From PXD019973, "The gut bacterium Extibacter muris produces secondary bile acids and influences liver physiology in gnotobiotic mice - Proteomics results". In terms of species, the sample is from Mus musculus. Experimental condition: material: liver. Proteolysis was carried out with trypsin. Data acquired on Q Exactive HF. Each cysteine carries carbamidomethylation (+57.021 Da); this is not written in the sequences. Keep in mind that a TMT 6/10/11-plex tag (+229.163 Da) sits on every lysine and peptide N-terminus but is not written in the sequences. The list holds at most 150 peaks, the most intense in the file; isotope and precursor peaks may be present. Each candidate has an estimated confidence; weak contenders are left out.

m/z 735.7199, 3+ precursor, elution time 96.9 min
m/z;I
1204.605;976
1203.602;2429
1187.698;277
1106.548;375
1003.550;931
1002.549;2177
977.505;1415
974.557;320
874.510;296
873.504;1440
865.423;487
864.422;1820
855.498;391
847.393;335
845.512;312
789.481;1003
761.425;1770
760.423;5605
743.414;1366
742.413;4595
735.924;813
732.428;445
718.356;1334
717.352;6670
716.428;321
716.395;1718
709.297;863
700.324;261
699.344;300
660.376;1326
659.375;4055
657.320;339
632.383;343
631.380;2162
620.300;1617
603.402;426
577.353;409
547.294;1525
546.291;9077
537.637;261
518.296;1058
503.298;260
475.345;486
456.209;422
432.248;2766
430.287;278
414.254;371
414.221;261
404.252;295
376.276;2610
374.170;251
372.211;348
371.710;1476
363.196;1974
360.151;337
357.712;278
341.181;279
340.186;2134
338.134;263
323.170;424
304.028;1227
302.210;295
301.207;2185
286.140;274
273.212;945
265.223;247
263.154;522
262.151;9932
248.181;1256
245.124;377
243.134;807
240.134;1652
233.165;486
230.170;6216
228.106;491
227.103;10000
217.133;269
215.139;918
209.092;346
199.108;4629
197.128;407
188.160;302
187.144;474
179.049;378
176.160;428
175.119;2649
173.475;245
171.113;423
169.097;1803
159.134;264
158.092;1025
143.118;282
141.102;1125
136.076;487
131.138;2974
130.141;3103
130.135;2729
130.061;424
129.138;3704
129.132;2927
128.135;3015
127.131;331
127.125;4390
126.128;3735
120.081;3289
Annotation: 175.119 (y1 +R), 262.151 (y2 +S), 620.300 (y6), 717.352 (y7 +P), 864.422 (y8 +F), 977.505 (y9 +I), 1106.548 (y10 +E), 1203.602 (y11 +P), 301.207 (b1 +A), 432.248 (b2 +M), 546.291 (b3 +N), 659.375 (b4 +L), 760.423 (b5 +T), 873.504 (b6 +L), 1002.549 (b7 +E), 158.092 (y1-NH3), 245.124 (y2-NH3), 360.151 (y3-NH3), 699.344 (y7-H2O), 700.324 (y7-NH3), 847.393 (y8-NH3), 742.413 (b5-H2O), 855.498 (b6-H2O), 273.212 (a1), 404.252 (a2), 518.296 (a3), 631.380 (a4), 732.428 (a5), 845.512 (a6), 974.557 (a7), 141.102 (internal-PA-CO), 169.097 (internal-PA), 187.144 (internal-LT-CO), 197.128 (internal-LT-H2O), 199.108 (internal-EP-CO), 209.092 (internal-EP-H2O), 215.139 (internal-LT), 227.103 (internal-EP), 240.134 (internal-PAA), 243.134 (internal-LE), 340.186 (internal-LEP), 341.181 (internal-PAAT), 456.209 (internal-PAATD), 120.081 (immonium F), 230.170 (intact tag), 126.128 (reporter ion), 127.125 (reporter ion), 127.131 (reporter ion), 128.135 (reporter ion), 129.132 (reporter ion), 129.138 (reporter ion), 130.135 (reporter ion), 130.141 (reporter ion), 131.138 (reporter ion), 228.106 (internal-EP isotope), 263.154 (y2 isotope), 302.210 (b1 isotope), 547.294 (b3 isotope), 632.383 (a4 isotope), 660.376 (b4 isotope), 718.356 (y7 isotope), 743.414 (b5-H2O isotope), 761.425 (b5 isotope), 865.423 (y8 isotope), 874.510 (b6 isotope), 1003.550 (b7 isotope), 1204.605 (y11 isotope)
Best hit: AMNLTLEPEIFPAATDSR [99%]
Modified residues: only the fixed ones; Monoisotopic mass: 2204.1350 Da; Mass error: +1.3 ppm; Share of listed intensity explained: 86%; Bond coverage: 14 of 17; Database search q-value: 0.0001; Protein: Aminoacylase-1 (Acy1, Q99JW2); Location: 333-350; Measured neutral mass: 2204.138 Da; Residues the ladder does not order: A13-D16